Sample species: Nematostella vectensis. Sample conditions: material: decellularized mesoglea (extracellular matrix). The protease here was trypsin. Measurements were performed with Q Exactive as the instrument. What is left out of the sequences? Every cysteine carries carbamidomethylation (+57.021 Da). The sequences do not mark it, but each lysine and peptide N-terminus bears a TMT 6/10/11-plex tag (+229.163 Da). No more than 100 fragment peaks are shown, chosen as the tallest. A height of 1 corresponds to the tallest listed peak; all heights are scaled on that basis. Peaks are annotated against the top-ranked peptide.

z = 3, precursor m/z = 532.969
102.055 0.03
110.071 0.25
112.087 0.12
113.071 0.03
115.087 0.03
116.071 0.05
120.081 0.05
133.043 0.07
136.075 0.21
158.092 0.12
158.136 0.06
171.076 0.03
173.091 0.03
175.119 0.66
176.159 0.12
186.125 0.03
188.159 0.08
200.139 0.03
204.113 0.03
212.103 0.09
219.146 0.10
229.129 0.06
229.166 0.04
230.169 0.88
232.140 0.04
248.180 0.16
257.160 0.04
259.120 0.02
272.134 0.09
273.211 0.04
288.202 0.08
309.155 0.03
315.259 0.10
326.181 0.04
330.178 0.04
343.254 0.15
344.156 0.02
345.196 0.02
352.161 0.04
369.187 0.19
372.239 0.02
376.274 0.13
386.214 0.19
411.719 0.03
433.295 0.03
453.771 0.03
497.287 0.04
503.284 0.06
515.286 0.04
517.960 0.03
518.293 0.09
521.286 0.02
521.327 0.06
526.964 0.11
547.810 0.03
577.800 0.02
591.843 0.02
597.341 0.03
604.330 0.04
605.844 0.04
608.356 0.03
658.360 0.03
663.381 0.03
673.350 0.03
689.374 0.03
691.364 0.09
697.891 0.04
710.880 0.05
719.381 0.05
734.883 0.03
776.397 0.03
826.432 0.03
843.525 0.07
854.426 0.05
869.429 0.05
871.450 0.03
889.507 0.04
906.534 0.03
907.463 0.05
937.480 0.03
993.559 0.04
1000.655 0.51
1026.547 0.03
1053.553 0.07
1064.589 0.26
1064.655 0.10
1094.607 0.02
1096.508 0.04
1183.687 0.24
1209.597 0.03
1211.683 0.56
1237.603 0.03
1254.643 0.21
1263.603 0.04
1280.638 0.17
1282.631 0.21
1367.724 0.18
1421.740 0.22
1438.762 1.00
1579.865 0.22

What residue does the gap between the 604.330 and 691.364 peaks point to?
A residue mass of 87.032, that of serine (S), matches the observed gap of 87.034.

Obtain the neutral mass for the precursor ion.
Mass (neutral) 1595.885 Da, computed as (m/z − 1.00728) × 3.

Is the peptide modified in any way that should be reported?
Negative.

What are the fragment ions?
112.087 -> imm R-NH3, 133.043 -> imm C(cam), 136.075 -> imm Y, 158.092 -> y1-NH3, 175.119 -> y1, 230.169 -> whole tag, 272.134 -> y2-NH3, 315.259 -> a1, 343.254 -> b1, 369.187 -> y3-NH3, 372.239 -> y4 2+, 386.214 -> y3, 453.771 -> y5 2+, 497.287 -> y6 2+, 503.284 -> b2, 526.964 -> prec-H2O 3+, 547.810 -> y7 2+, 597.341 -> b6-H2O 2+, 604.330 -> b3, 608.356 -> internal SYK, 673.350 -> b4-H2O, 691.364 -> b4, 826.432 -> a5, 854.426 -> b5, 889.507 -> y5-NH3, 906.534 -> y5, 993.559 -> y6, 1094.607 -> y7, 1183.687 -> a6, 1211.683 -> b6, 1254.643 -> y8

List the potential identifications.
LCTSYKPNR (0.99)

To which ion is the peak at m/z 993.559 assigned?
At m/z 993.559 the ion is y6, which denotes the last 6 residues (SYKPNR), charge 1+.

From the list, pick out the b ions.
b1, b2, b3, b4, b5 and b6.

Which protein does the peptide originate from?
RING-type domain-containing protein (NEMVEDRAFT_v1g208260, A7S847), residues 23 to 31.